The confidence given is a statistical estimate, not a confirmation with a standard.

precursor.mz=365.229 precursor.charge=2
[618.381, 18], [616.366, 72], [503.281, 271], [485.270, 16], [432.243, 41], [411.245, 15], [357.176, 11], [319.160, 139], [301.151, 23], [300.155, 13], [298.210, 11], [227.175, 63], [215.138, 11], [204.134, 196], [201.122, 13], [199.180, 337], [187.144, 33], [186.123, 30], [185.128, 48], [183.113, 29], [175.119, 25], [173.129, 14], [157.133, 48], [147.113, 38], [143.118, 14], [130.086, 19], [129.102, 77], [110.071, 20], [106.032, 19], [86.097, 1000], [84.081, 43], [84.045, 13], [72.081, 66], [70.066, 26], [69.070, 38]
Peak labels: imm(K-NH3) = 84.081, imm(L/I) = 86.097, y1-H2O = 129.102, y1-NH3 = 130.086, y1 = 147.113, int(IA-CO) = 157.133, int(IA) = 185.128, y2-H2O = 186.123, a2 = 199.180, y2 = 204.134, b2 = 227.175, b3 = 298.210, int(ALD) = 300.155, y3-H2O = 301.151, y3 = 319.160, int(ALDG) = 357.176, y4 = 432.243, y5-H2O = 485.270, y5 = 503.281, y6 = 616.366
First choice: IIALDGK (0.98)
Molecular formula: C33H60N8O10
Calculated monoisotopic mass: 728.4432 Da
Backbone bonds with an ion: 6 of 6
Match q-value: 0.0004

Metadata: Sample origin: Amycolatopsis mediterranei S699. Sample details: material: cells. Digestion was done with trypsin. Measured on Q Exactive.